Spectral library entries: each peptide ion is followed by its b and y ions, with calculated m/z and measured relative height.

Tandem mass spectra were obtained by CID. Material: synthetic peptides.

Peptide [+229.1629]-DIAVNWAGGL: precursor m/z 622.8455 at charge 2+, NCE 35
189.123	51	y2
246.145	128	y3
317.182	282	y4
345.197	77	b1
458.281	128	b2
503.261	179	y5
529.318	999	b3
628.387	333	b4
716.373	77	y7
742.430	307	b5
787.410	77	y8
900.494	51	y9
928.509	589	b6
999.546	410	b7
1056.568	77	b8
1113.589	77	b9

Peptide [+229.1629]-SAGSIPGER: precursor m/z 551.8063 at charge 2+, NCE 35
175.119	210	y1
229.622	10	y4++
304.162	20	y2
317.202	140	b1
361.183	10	y3
388.239	100	b2
445.261	60	b3
458.236	390	y4
532.293	410	b4
571.320	50	y5
645.377	999	b5
658.352	40	y6
715.373	210	y7
742.430	10	b6
786.410	230	y8
799.451	50	b7
928.494	470	b8

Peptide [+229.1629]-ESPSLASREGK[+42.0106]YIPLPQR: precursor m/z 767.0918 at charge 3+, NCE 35
303.178	10	y2
305.687	10	y5++
359.213	190	b1
400.230	160	y3
446.245	140	b2
513.314	40	y4
528.814	20	y8++
529.296	80	b8++
543.298	20	b3
557.324	20	y9++
593.817	160	b9++
610.367	649	y5
621.846	30	y10++
622.328	40	b10++
630.330	110	b4
699.896	100	y11++
707.380	310	b11++
723.451	270	y6
743.414	240	b5
778.931	40	y13++
788.912	799	b12++
814.451	180	b6
835.473	80	y14++
845.454	999	b13++
878.989	100	y15++
886.515	240	y7
893.980	360	b14++
901.483	80	b7
927.515	709	y16++
950.523	969	b15++
971.031	669	y17++
999.049	100	b16++
1056.620	100	y8
1057.584	80	b8
1063.078	390	b17++
1113.641	210	y9
1186.627	10	b9
1242.684	150	y10
1243.648	230	b10
1576.817	20	b12
1689.901	40	b13

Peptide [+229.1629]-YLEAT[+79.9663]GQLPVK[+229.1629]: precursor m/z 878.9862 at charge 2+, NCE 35
376.276	400	y1
393.234	120	b1
475.344	40	y2
506.318	100	b2
526.291	20	y7++
561.810	20	y8++
572.397	999	y3
635.360	290	b3
685.481	440	y4
706.397	210	b4
813.540	70	y5
870.561	779	y6
887.411	20	b5
944.433	20	b6
1051.575	50	y7
1072.491	310	b7
1122.612	80	y8
1185.575	440	b8
1251.655	20	y9
1282.628	20	b9
1364.739	60	y10
1381.697	160	b10

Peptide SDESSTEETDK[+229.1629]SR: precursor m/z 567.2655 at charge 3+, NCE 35
175.119	60	y1
203.066	190	b2
262.151	30	y2
310.208	20	y3++
332.109	130	b3
367.722	70	y4++
418.245	90	y5++
419.141	50	b4
482.767	210	y6++
506.173	50	b5
547.288	350	y7++
597.812	310	y8++
607.221	20	b6
619.409	20	y3
641.328	529	y9++
684.844	999	y10++
719.823	20	b11++
734.436	10	y4
736.263	40	b7
749.365	949	y11++
763.339	120	b12++
806.879	70	y12++
964.526	20	y6
966.353	10	b9

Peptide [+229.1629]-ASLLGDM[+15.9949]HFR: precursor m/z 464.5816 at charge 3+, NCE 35
175.119	70	y1
230.127	90	y3++
301.207	10	b1
303.644	539	y4++
322.187	320	y2
361.158	130	y5++
388.239	100	b2
389.669	350	y6++
446.211	280	y7++
459.246	290	y3
501.323	999	b3
502.753	210	y8++
535.779	200	b8++
606.282	90	y4
609.313	70	b9++
614.407	320	b4
671.429	110	b5
721.309	70	y5
778.330	330	y6
786.456	360	b6
891.414	10	y7
933.491	50	b7

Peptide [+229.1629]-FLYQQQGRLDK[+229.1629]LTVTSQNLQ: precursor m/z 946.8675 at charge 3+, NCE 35
377.239	81	b1
490.323	54	b2
625.846	54	b8++
653.386	54	b3
682.388	27	b9++
690.342	27	y6
739.901	999	b10++
781.445	54	b4
890.458	54	y8
901.520	81	y14++
909.503	81	b5
918.530	81	b11++
975.072	108	b12++
1003.542	54	y9
1025.596	108	b13++
1037.562	54	b6
1075.130	162	b14++
1093.608	54	y17++
1125.654	135	b15++
1169.170	54	b16++
1175.140	162	y18++
1231.682	162	y19++
1233.199	135	b17++
1290.221	297	b18++
1346.763	162	b19++
1360.800	243	y10
1478.795	81	b10

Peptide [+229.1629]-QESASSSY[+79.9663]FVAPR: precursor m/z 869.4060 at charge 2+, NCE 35
272.172	609	y2
343.209	250	y3
358.229	440	b1
416.691	30	y6++
442.277	150	y4
460.207	80	y7++
487.271	749	b2
503.723	70	y8++
547.239	60	y9++
574.303	360	b3
589.346	300	y5
626.274	110	y11++
645.341	799	b4
690.795	40	y12++
732.373	519	b5
832.375	509	y6
906.437	190	b7
919.407	260	y7
1006.439	320	y8
1093.471	470	y9
1149.466	90	b8
1164.509	270	y10
1251.541	769	y11
1296.535	220	b9
1380.583	190	y12
1395.603	519	b10
1466.640	999	b11
1563.693	250	b12

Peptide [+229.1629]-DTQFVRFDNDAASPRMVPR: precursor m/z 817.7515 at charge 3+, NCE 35
272.172	79	y2
345.197	63	b1
378.221	16	y6++
488.774	32	b6++
492.774	999	y9++
502.281	63	y4
550.287	16	y10++
574.303	32	b3
607.309	381	y11++
619.822	523	b8++
658.382	16	y5
664.822	32	y12++
676.843	95	b9++
721.372	79	b4
734.357	539	b10++
738.357	111	y13++
755.435	48	y6
769.875	32	b11++
820.440	32	b5
848.910	48	b13++
865.941	16	y15++
913.504	32	y8
939.476	48	y16++
975.487	63	b15++
976.541	63	b6
984.541	143	y9
1041.007	32	b16++
1054.029	63	y18++
1090.541	143	b17++
1099.568	32	y10
1123.610	63	b7
1139.068	95	b18++
1213.611	48	y11
1238.637	127	b8
1467.707	222	b10

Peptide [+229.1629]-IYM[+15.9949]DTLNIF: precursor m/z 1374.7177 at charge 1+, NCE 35
506.318	40	b2
653.353	30	b3
768.380	180	b4
869.428	100	b5
982.512	220	b6
1032.471	370	y8
1096.555	500	b7
1209.639	999	b8

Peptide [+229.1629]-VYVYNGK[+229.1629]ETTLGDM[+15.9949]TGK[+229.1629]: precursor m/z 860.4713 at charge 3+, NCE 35
329.239	83	b1
433.297	83	y2
492.302	166	b2
591.370	166	b3
681.380	166	y4
706.403	250	b8++
756.927	166	b9++
796.407	83	y5
807.451	333	b10++
827.958	416	y11++
863.993	83	b11++
892.503	166	b12++
950.017	999	b13++
995.022	83	y14++
1126.088	166	y16++

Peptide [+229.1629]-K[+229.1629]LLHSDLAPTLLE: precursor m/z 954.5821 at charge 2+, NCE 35
572.329	220	y5
576.861	430	b6++
587.428	60	b1
633.403	280	b7++
643.366	40	y6
661.372	20	y12++
668.921	999	b8++
700.512	50	b2
717.448	80	b9++
756.450	20	y7
767.971	220	b10++
813.596	110	b3
824.514	669	b11++
871.477	80	y8
881.056	759	b12++
1037.687	40	b5
1095.568	40	y10
1152.714	200	b6
1265.798	150	b7
1321.736	20	y12
1336.835	719	b8

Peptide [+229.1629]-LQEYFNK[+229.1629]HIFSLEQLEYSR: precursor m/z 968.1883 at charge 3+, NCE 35
343.254	60	b1
425.214	120	y3
471.313	80	b2
554.257	70	y4
600.355	170	b3
636.317	10	y10++
667.341	60	y5
691.398	300	b7++
692.859	30	y11++
759.927	999	b8++
761.388	150	y12++
763.419	90	b4
795.400	200	y6
816.469	559	b9++
890.003	160	b10++
910.487	90	b5
924.442	210	y7
933.519	90	b11++
940.017	390	y13++
990.061	70	b12++
997.039	140	y14++
1024.530	90	b6
1037.526	100	y8
1054.583	290	b13++
1070.573	120	y15++
1118.612	230	b14++
1124.558	220	y9
1152.105	310	y16++
1175.154	60	b15++
1216.626	80	y17++
1239.675	340	b16++
1271.627	669	y10
1280.655	270	y18++
1321.207	80	b17++
1364.723	250	b18++
1381.788	30	b7
1384.711	190	y11
1521.770	150	y12
1631.931	10	b9
1778.999	40	b10
1879.027	10	y13

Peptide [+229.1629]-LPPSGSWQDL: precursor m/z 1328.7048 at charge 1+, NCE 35
768.445	10	b6
889.405	30	y8
954.525	20	b7
986.458	999	y9
1082.583	50	b8
1197.610	210	b9